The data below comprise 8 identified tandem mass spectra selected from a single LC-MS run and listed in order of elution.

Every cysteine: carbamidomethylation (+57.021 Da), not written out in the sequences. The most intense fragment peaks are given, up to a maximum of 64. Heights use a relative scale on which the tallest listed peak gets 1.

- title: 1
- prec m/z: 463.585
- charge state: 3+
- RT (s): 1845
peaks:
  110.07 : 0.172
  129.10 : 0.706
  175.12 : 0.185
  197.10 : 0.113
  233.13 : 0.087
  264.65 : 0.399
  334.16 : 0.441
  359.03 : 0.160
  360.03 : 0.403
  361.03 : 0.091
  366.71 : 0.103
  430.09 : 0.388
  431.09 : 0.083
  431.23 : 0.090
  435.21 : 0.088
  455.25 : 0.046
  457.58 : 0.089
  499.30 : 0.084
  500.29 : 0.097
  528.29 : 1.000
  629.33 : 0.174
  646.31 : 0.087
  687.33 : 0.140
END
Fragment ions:
175.12	y1 +R
431.23	y3 +QQ
528.29	y4 +P
264.65	y4²⁺
629.33	y5 +T
500.29	b4
457.58	prec-H2O³⁺
Interpretation: RKNTPYTPQQR
Match probability: 99%
Monoisotopic mass: 1387.7320 Da
Organism: Pseudomonas putida
Measured neutral mass: 1387.733 Da

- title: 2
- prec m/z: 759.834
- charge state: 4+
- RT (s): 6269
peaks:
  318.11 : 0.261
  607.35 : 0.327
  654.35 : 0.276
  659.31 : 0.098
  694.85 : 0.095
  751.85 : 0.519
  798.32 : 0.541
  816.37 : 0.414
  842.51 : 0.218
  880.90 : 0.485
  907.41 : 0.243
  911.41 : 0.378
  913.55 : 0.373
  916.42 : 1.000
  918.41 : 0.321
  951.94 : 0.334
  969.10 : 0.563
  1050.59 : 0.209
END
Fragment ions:
918.41	y8
659.31	y12²⁺
751.85	y14²⁺ +NA
816.37	y15²⁺ +E
880.90	y16²⁺ +E
916.42	y17²⁺ +A
951.94	y18²⁺ +A
969.10	y27³⁺
318.11	b3 +MGE
907.41	y17-H2O²⁺
Interpretation: MGEAQDKMNEAAEENAEAAKDQAEAEQK
Match probability: 90%
Monoisotopic mass: 3035.3084 Da
Organism: Pseudomonas putida
Measured neutral mass: 3035.307 Da

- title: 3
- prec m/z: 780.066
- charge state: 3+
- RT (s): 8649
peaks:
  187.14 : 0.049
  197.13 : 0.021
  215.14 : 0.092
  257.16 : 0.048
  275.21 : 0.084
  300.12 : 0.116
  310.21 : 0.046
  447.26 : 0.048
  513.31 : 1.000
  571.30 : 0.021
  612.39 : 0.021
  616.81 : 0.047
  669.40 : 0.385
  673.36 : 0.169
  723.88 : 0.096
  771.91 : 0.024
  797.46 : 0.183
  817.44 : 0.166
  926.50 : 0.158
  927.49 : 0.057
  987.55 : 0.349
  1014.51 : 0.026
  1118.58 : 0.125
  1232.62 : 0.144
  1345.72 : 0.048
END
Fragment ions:
513.31	y4
257.16	y4²⁺
612.39	y5 +V
669.40	y6 +G
797.46	y7 +Q
926.50	y8 +E
571.30	b5
1014.51	b10
197.13	int(VP)
300.12	int(PSD)
310.21	int(VPI)
Interpretation: LIDQTLGDASPSDVEQGVPIQR
Match probability: 90%
Monoisotopic mass: 2337.1812 Da
Organism: Pseudomonas putida
Measured neutral mass: 2337.176 Da
Another precursor seems to contribute: ITLNMGLGEAIGDKK/2 at m/z 780.43, with b2 215.14, y2 275.21, y8 817.44, y10 987.55, y11 1118.58, y12 1232.62, y13 1345.72

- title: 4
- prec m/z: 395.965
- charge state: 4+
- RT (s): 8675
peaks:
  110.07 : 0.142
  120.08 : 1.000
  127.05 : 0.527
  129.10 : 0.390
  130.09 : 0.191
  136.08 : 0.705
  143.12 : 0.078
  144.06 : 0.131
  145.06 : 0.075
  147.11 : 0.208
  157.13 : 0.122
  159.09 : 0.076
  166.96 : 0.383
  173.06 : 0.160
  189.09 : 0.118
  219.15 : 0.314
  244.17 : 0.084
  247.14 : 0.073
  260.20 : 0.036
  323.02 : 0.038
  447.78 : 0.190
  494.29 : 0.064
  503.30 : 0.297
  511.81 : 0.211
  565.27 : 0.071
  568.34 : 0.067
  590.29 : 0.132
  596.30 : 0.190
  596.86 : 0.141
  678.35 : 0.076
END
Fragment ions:
147.11	y1 +K
260.20	y2 +L
447.78	y7²⁺
511.81	y8²⁺ +Q
568.34	y9²⁺ +L
596.86	y10²⁺ +G
173.06	b2 +GD
129.10	y1-H2O
130.09	y1-NH3
503.30	y8-NH3²⁺
145.06	a2
110.07	Imm-H
Interpretation: GDDTGLQLLRDHLK
Match probability: 99%
Monoisotopic mass: 1579.8318 Da
Organism: Pseudomonas putida
Measured neutral mass: 1579.831 Da

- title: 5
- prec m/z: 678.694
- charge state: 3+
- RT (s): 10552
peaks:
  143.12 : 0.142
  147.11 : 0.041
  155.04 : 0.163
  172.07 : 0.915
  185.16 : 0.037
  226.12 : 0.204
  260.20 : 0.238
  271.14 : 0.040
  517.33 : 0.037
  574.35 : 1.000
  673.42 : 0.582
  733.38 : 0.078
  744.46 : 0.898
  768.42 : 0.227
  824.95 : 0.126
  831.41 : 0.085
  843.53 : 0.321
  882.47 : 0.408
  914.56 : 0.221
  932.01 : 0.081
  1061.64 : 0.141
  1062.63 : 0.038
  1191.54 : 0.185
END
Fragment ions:
147.11	y1 +K
260.20	y2 +L
517.33	y5 +SGI
574.35	y6 +G
673.42	y7 +V
744.46	y8 +A
843.53	y9 +V
914.56	y10 +A
1061.64	y11 +F
768.42	y15²⁺
824.95	y16²⁺ +L
882.47	y17²⁺ +D
932.01	y18²⁺ +V
172.07	b2 +GN
271.14	b3 +V
1191.54	b11
831.41	b17²⁺
155.04	b2-NH3
Interpretation: GNVDLACDKFAVAVGSGILK
Match probability: 99%
Monoisotopic mass: 2033.0616 Da
Organism: Pseudomonas putida
Measured neutral mass: 2033.060 Da

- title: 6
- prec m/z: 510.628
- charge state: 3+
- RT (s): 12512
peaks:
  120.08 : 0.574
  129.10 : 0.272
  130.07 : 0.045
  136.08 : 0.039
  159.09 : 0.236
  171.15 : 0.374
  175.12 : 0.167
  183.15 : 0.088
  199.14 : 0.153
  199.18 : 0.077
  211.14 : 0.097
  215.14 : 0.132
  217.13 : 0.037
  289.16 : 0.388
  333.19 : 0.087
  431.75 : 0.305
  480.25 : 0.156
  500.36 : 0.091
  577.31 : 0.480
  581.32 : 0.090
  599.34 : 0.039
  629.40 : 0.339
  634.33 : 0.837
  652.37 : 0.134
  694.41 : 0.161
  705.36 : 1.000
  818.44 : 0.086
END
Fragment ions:
175.12	y1 +R
333.19	y3 +AS
480.25	y4 +F
577.31	y5 +P
289.16	y5²⁺
634.33	y6 +G
705.36	y7 +A
818.44	y8 +I
199.14	b2 +VV
599.34	b6
581.32	b6-H2O
694.41	b7-H2O
171.15	a2
215.14	int(TL)
120.08	Imm-F
Interpretation: VVELGTLIAGPFASR
Match probability: 99%
Monoisotopic mass: 1528.8613 Da
Organism: Pseudomonas putida
Measured neutral mass: 1528.862 Da

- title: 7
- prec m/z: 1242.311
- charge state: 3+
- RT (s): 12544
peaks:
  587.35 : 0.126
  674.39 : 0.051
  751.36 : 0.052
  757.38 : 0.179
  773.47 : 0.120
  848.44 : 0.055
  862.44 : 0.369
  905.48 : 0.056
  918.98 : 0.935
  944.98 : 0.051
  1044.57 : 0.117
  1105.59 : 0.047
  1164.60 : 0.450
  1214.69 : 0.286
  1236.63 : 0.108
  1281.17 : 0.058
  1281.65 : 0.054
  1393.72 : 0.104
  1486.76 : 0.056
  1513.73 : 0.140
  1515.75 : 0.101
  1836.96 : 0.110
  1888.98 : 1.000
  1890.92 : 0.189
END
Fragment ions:
587.35	y5
674.39	y6 +S
773.47	y7 +V
1044.57	y10 +GVD
1214.69	y12 +GI
1515.75	y15 +EGD
1888.98	y18 +PYI
944.98	y18²⁺
1281.17	y24²⁺
751.36	b7
1164.60	b11
1513.73	b14 +PDH
757.38	b14²⁺
862.44	b16²⁺ +PI
1836.96	b17 +I
918.98	b17²⁺
1105.59	b20²⁺ +PYI
1236.63	prec-NH3³⁺
Interpretation: ITVNADHSLNVPDHPIIPYIEGDGIGVDVSPVMIK
Match probability: 90%
Monoisotopic mass: 3723.9182 Da
Organism: Pseudomonas putida
Measured neutral mass: 3723.911 Da

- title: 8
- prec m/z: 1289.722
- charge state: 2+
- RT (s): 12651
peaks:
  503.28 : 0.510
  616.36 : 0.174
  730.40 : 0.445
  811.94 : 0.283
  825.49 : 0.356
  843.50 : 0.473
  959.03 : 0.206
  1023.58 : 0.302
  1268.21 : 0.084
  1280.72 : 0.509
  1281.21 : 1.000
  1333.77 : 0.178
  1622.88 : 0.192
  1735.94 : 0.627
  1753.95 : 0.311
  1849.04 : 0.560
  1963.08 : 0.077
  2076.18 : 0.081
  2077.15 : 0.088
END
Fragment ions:
503.28	y4
616.36	y5 +L
730.40	y6 +N
843.50	y7 +L
1753.95	y16
825.49	b8
1023.58	b10 +PT
1333.77	b13 +PNV
1622.88	b16 +SMA
811.94	b16²⁺
1735.94	b17 +I
1849.04	b18 +L
1963.08	b19 +N
2076.18	b20 +L
1280.72	prec-H2O²⁺
1281.21	prec-NH3²⁺
Interpretation: LTGNAIRVPTPNVSMAILNLNLEK
Match probability: 90%
Monoisotopic mass: 2577.4312 Da
Organism: Pseudomonas putida
Measured neutral mass: 2577.429 Da

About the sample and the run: Source species: Pseudomonas putida KT2440. Recorded for this sample: strain: PaW85 (KT2440 isogenic); material: whole cells; genotype: wild type; medium: M9 glucose + casamino acids; time: mid-log phase. The proteins were cleaved with trypsin. Acquisition instrument: LTQ Orbitrap XL.